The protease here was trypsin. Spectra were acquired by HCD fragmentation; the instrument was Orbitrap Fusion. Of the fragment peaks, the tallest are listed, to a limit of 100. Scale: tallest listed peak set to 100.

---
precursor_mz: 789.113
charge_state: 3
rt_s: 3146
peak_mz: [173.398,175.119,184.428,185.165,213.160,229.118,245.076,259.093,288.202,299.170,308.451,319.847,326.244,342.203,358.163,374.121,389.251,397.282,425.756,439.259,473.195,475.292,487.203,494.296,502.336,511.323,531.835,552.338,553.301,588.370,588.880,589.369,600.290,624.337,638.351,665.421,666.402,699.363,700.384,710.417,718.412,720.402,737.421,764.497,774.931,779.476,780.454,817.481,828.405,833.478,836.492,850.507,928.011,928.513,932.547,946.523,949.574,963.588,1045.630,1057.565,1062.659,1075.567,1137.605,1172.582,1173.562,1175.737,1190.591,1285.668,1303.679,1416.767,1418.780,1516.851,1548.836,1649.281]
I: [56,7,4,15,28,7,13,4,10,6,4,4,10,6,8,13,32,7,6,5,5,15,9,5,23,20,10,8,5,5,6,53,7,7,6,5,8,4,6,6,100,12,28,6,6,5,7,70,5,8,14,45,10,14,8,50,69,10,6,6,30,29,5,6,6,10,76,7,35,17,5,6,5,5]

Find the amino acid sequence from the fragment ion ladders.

Precursor record: m/z 789.113 | charge 3+ | neutral mass 2364.317 Da.

y series, reading in from the C-terminus, initial value water plus a proton (19.018):
y1 175.119: +156.101 = R
y2 288.202: +113.083 = L/I
y3 389.251: +101.049 = T
y4 502.336: +113.085 = L/I
y5 589.369: +87.033 = S
y6 718.412: +129.043 = E
y7 817.481: +99.069 = V
y8 946.523: +129.042 = E
y9 1075.567: +129.044 = E
y10 1190.591: +115.024 = D
y11 1303.679: +113.088 = L/I
y12 1416.767: +113.088 = L/I
Difference between MH+ and the last y ion: 948.56 = a stretch of undetermined residues

Beginning at a proton (1.007), read the b ions from the N-terminus:
b2 213.160: +212.153 = a gap that may be L/I + V (this step gives no order)
b3 326.244: +113.084 = L/I
b4 397.282: +71.038 = A
b5 511.323: +114.041 = N
b7 737.421: +226.098 = a gap that may be E + P (this step gives no order)
b8 850.507: +113.086 = L/I
b9 949.574: +99.067 = V
b10 1062.659: +113.085 = L/I
b11 1175.737: +113.078 = L/I

These steps get as far as {212.153}LAN{226.098}LVLLDEEVESLTLR, leaving the gaps open. Read L as L or I.

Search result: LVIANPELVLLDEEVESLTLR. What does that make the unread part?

- LV: calculated 212.152, observed 212.153
- PE: calculated 226.095, observed 226.098
The whole peptide comes to 2364.315 Da, against 2364.317 measured.

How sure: 99%
Peak labels: 175.119 = y1 +R; 288.202 = y2 +L; 389.251 = y3 +T; 502.336 = y4 +L; 589.369 = y5 +S; 718.412 = y6 +E; 817.481 = y7 +V; 946.523 = y8 +E; 1075.567 = y9 +E; 1190.591 = y10 +D; 1303.679 = y11 +L; 1416.767 = y12 +L; 928.011 = y16++; 213.160 = b2 +LV; 326.244 = b3 +I; 397.282 = b4 +A; 511.323 = b5 +N; 737.421 = b7 +PE; 850.507 = b8 +L; 949.574 = b9 +V; 1062.659 = b10 +L; 1175.737 = b11 +L; 928.513 = y8-H2O; 1057.565 = y9-H2O; 1172.582 = y10-H2O; 1173.562 = y10-NH3; 1285.668 = y11-H2O; 494.296 = b5-NH3; 833.478 = b8-NH3; 932.547 = b9-NH3; 1045.630 = b10-NH3; 185.165 = a2; 229.118 = internal LD; 245.076 = internal DE; 259.093 = internal EE; 299.170 = internal IAN; 342.203 = internal ELV; 358.163 = internal LDE; 374.121 = internal DEE; 439.259 = internal PELV; 487.203 = internal LDEE; 552.338 = internal PELVL; 665.421 = internal PELVLL